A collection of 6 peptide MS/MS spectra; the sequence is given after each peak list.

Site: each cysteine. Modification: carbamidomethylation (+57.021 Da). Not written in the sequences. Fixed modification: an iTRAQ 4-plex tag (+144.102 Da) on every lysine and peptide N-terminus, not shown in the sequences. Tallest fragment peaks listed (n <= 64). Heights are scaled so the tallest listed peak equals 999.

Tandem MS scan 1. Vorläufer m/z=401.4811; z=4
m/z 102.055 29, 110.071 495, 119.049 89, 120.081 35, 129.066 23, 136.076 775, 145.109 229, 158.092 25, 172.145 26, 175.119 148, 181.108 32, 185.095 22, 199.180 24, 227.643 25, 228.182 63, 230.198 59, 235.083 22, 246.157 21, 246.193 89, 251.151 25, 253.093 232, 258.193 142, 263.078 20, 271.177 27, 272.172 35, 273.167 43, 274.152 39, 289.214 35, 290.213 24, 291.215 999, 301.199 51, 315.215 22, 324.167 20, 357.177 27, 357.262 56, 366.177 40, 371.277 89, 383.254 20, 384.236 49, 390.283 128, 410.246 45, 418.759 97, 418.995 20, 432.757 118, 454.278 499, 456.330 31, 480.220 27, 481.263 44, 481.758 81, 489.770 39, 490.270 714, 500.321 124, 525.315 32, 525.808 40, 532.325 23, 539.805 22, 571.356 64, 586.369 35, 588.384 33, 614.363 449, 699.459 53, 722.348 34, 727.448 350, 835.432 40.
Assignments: 291.215 [y_1 +K] | 454.278 [y_2 +Y] | 227.643 [y_2²⁺] | 525.315 [y_3 +A] | 258.193 [b_1 +I] | 371.277 [b_2 +I] | 500.321 [b_3 +E] | 614.363 [b_4 +N] | 727.448 [b_5 +L] | 432.757 [b_6²⁺ +H] | 490.270 [b_7²⁺ +D] | 539.805 [b_8²⁺ +V] | 481.263 [b_7-H2O²⁺] | 481.758 [b_7-NH3²⁺] | 230.198 [a_1] | 586.369 [a_4] | 251.151 [internal LH] | 253.093 [internal HD] | 357.177 [internal IEN] | 366.177 [internal LHD] | 480.220 [internal NLHD] | 102.055 [Imm-E] | 110.071 [Imm-H] | 136.076 [Imm-Y] | 145.109 [tag ion]
Sequence: IIENLHDVAYK, confident, 99%
Modified residues: only the fixed ones
Protein: Cytochrome b-c1 complex subunit 2, mitochondrial (Uqcrc2, Q9DB77)
Location: 173-183
Order not shown by the fragments: none

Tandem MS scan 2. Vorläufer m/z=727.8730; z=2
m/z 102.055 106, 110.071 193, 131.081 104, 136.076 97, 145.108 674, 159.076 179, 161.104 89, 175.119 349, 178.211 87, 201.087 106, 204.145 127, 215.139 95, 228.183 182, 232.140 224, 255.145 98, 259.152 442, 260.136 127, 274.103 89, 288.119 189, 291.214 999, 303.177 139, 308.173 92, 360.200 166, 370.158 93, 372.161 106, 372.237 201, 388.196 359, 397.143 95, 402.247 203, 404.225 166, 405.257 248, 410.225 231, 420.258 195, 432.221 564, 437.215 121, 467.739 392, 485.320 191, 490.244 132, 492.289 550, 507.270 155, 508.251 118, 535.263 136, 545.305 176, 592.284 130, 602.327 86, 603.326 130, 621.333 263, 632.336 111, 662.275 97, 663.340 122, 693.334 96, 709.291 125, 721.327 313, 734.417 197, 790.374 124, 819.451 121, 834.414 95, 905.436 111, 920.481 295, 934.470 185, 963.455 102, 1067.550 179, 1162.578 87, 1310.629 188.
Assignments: 291.214 [y_1 +K] | 405.257 [y_2 +N] | 492.289 [y_3 +S] | 621.333 [y_4 +E] | 734.417 [y_5 +L] | 920.481 [y_7 +GE] | 1067.550 [y_8 +F] | 259.152 [b_1 +N] | 388.196 [b_2 +E] | 535.263 [b_3 +F] | 592.284 [b_4 +G] | 721.327 [b_5 +E] | 834.414 [b_6 +L] | 963.455 [b_7 +E] | 603.326 [y_4-H2O] | 360.200 [a_2] | 507.270 [a_3] | 693.334 [a_5] | 102.055 [Imm-E] | 145.108 [tag ion]
Sequence: NEFGELESNK, confident, 99%
Modified residues: only the fixed ones
Protein: Protein-glutamine gamma-glutamyltransferase 2 (Tgm2, P21981)
Location: 318-327
Order not shown by the fragments: none

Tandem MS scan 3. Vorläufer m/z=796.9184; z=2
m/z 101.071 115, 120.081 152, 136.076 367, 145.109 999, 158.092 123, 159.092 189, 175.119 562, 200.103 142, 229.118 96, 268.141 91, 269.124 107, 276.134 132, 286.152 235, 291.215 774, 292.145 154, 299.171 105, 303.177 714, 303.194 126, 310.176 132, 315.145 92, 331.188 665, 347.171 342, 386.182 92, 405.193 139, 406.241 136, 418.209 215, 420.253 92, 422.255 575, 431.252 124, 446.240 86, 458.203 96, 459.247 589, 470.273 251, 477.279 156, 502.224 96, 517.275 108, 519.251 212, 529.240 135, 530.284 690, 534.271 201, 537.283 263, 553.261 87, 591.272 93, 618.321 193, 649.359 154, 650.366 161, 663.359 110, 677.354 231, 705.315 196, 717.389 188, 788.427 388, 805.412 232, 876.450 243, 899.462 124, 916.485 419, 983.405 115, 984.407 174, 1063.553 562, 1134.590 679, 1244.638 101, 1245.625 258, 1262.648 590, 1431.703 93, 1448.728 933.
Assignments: 175.119 [y_1 +R] | 303.177 [y_2 +Q] | 519.251 [y_4 +SE] | 618.321 [y_5 +V] | 717.389 [y_6 +V] | 788.427 [y_7 +A] | 916.485 [y_8 +Q] | 1063.553 [y_9 +F] | 1134.590 [y_10 +A] | 1262.648 [y_11 +Q] | 331.188 [b_1 +W] | 459.247 [b_2 +Q] | 530.284 [b_3 +A] | 677.354 [b_4 +F] | 805.412 [b_5 +Q] | 876.450 [b_6 +A] | 158.092 [y_1-NH3] | 286.152 [y_2-NH3] | 502.224 [y_4-NH3] | 899.462 [y_8-NH3] | 1244.638 [y_11-H2O] | 1245.625 [y_11-NH3] | 303.194 [a_1] | 431.252 [a_2] | 649.359 [a_4] | 200.103 [internal QA] | 276.134 [internal FQ] | 299.171 [internal QAV] | 347.171 [internal QAF] | 418.209 [internal AFQA] | 446.240 [internal FQAV] | 101.071 [Imm-Q] | 120.081 [Imm-F] | 159.092 [Imm-W] | 145.109 [tag ion]
Sequence: WQAFQAVVSEQR, confident, 99%
Modified residues: only the fixed ones
Protein: Spectrin beta chain, erythrocytic (Sptb, P15508)
Location: 928-939
Order not shown by the fragments: S9-E10

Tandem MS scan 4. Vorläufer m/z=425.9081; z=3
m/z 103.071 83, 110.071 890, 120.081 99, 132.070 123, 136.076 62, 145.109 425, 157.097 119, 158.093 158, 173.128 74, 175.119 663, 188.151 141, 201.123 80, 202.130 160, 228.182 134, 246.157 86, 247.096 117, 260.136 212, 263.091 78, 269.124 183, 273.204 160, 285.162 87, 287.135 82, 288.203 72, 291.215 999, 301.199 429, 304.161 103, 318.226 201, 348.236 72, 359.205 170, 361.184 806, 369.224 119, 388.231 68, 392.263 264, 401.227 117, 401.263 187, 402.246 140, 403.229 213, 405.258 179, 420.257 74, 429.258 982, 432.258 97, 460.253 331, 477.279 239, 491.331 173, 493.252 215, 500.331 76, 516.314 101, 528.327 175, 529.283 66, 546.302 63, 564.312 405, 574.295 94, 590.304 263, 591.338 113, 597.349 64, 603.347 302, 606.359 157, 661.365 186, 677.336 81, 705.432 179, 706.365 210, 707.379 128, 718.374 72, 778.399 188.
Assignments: 175.119 [y_1 +R] | 369.224 [y_3 +PP] | 202.130 [b_1 +G] | 401.227 [b_4 +GAA] | 529.283 [b_6 +AG] | 158.093 [y_1-NH3] | 110.071 [Imm-H] | 145.109 [tag ion]
Sequence: GGAAAGAGLHPPR, fairly confident, 85% or anything else, doubtful, 15%
Modified residues: only the fixed ones
Protein: Outer dense fiber protein 2 (Odf2, A3KGW0)
Location: 16-28
Order not shown by the fragments: G2-A4, A5-G6, A7-H10

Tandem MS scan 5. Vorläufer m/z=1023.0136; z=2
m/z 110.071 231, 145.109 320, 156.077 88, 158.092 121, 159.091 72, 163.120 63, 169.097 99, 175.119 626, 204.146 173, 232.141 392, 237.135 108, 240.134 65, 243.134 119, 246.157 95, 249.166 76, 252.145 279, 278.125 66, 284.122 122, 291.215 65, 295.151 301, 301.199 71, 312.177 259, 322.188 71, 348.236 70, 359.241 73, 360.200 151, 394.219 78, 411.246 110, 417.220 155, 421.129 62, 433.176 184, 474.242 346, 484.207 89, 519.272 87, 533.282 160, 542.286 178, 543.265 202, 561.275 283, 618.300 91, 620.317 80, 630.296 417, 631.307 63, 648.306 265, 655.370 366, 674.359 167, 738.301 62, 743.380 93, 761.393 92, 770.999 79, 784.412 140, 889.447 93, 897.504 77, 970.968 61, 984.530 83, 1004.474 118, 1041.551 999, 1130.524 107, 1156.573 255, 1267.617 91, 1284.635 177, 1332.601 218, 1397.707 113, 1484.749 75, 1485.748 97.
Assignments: 175.119 [y_1 +R] | 312.177 [y_2 +H] | 411.246 [y_3 +V] | 542.286 [y_4 +M] | 655.370 [y_5 +L] | 784.412 [y_6 +E] | 897.504 [y_7 +L] | 984.530 [y_8 +S] | 1041.551 [y_9 +G] | 1156.573 [y_10 +D] | 1284.635 [y_11 +Q] | 1397.707 [y_12 +L] | 1484.749 [y_13 +S] | 232.141 [b_1 +S] | 360.200 [b_2 +Q] | 417.220 [b_3 +G] | 474.242 [b_4 +G] | 561.275 [b_5 +S] | 648.306 [b_6 +S] | 761.393 [b_7 +L] | 889.447 [b_8 +Q] | 1004.474 [b_9 +D] | 158.092 [y_1-NH3] | 295.151 [y_2-NH3] | 394.219 [y_3-NH3] | 1267.617 [y_11-NH3] | 543.265 [b_5-H2O] | 630.296 [b_6-H2O] | 743.380 [b_7-H2O] | 1130.524 [b_11-H2O] | 204.146 [a_1] | 533.282 [a_5] | 237.135 [internal VH] | 243.134 [internal LE] | 110.071 [Imm-H] | 145.109 [tag ion] | 1485.748 [y_13 M+1]
Sequence: SQGGSSLQDGSLELMVHR, confident, 99%
Modified residues: only the fixed ones
Protein: Lysosomal alpha-mannosidase (Man2b1, O09159)
Location: 799-816
Order not shown by the fragments: none

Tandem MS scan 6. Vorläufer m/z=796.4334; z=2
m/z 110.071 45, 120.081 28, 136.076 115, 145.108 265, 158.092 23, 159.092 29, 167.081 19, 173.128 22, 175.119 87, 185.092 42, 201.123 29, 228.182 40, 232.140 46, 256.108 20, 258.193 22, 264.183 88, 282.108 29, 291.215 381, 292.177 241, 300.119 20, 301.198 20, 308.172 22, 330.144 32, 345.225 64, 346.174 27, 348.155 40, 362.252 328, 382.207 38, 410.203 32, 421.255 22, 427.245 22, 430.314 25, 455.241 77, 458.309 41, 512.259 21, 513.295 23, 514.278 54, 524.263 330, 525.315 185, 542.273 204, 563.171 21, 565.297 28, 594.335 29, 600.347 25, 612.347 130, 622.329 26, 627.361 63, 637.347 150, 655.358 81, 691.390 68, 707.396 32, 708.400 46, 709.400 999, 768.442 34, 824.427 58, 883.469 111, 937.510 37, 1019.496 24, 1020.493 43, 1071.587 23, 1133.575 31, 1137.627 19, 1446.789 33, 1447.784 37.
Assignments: 291.215 [y_1 +K] | 362.252 [y_2 +A] | 525.315 [y_3 +Y] | 612.347 [y_4 +S] | 709.400 [y_5 +P] | 824.427 [y_6 +D] | 937.510 [y_7 +L] | 1137.627 [y_9 +SL] | 292.177 [b_1 +F] | 455.241 [b_2 +Y] | 542.273 [b_3 +S] | 655.358 [b_4 +L] | 768.442 [b_5 +L] | 883.469 [b_6 +D] | 345.225 [y_2-NH3] | 594.335 [y_4-H2O] | 691.390 [y_5-H2O] | 524.263 [b_3-H2O] | 637.347 [b_4-H2O] | 264.183 [a_1] | 427.245 [a_2] | 514.278 [a_3] | 627.361 [a_4] | 167.081 [internal PS-H2O] | 173.128 [internal SL-CO] | 185.092 [internal PS] | 201.123 [internal SL] | 282.108 [internal DPS-H2O] | 300.119 [internal DPS] | 330.144 [internal PSY-H2O] | 348.155 [internal PSY] | 120.081 [Imm-F] | 136.076 [Imm-Y] | 145.108 [tag ion]
Sequence: FYSLLDPSYAK, confident, 99%
Modified residues: only the fixed ones
Protein: Dolichyl-diphosphooligosaccharide--protein glycosyltransferase subunit STT3A (Stt3a, P46978)
Location: 330-340
Order not shown by the fragments: none

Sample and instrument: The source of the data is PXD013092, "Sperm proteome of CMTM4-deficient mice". Sample origin: Mus musculus. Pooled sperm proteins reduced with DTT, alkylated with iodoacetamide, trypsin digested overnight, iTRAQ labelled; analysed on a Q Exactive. Recorded for this sample: material: sperm; itraq mix: Cmtm4 knockout and wild type. Digestion of the proteins employed trypsin. Acquisition was done on Q Exactive.